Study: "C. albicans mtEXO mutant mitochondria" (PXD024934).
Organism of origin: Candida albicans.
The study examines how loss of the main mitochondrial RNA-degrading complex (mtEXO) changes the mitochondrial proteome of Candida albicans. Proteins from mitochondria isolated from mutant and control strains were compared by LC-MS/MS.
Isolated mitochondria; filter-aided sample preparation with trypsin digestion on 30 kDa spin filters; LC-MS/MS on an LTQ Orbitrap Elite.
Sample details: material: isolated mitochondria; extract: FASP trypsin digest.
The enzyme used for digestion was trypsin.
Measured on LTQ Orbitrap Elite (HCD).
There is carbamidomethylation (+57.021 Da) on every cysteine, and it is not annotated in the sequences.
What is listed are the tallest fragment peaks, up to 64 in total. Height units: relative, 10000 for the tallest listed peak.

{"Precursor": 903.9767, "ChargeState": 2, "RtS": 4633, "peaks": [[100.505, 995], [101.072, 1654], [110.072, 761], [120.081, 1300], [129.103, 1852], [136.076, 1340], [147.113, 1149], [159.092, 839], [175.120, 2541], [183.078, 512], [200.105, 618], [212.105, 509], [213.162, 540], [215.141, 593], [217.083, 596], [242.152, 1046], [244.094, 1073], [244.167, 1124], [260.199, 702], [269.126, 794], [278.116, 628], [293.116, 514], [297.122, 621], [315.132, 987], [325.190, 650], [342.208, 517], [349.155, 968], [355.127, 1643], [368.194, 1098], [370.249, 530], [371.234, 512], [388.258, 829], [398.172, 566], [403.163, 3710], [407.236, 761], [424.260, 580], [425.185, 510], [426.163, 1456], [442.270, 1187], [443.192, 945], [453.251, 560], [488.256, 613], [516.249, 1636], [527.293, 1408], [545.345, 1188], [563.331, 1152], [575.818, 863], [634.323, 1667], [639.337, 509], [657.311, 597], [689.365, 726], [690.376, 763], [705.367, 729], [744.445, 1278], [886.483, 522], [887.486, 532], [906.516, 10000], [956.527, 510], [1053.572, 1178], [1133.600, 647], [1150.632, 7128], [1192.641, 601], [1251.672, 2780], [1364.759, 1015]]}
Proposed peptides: {"QADGAITPPPDLNTGIAR": "secure"}
Mods: none
Mass error: +6.5 ppm
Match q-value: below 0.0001
Protein match: Tricalbin (TCB1, A0A1D8PEY6)
Location: 550-567
Taxon: Candida albicans
Interpreted peaks: 1150.632 = y11 | 1251.672 = y12 | 175.120 = y1 | 634.323 = internal PPPDLN | 101.072 = a1 | 355.127 = b4-17 | 426.163 = b5-17 | 527.293 = y10^2 | 744.445 = y7 | 1053.572 = y10 | 244.094 = internal ADG | 242.152 = internal GAI | 1364.759 = y13 | 315.132 = b3 | 443.192 = b5 | 575.818 = y11^2 | 1133.600 = y11-17 | 297.122 = b3-18 | 200.105 = b2 | 183.078 = b2-17 | 956.527 = y9 | 425.185 = b5-18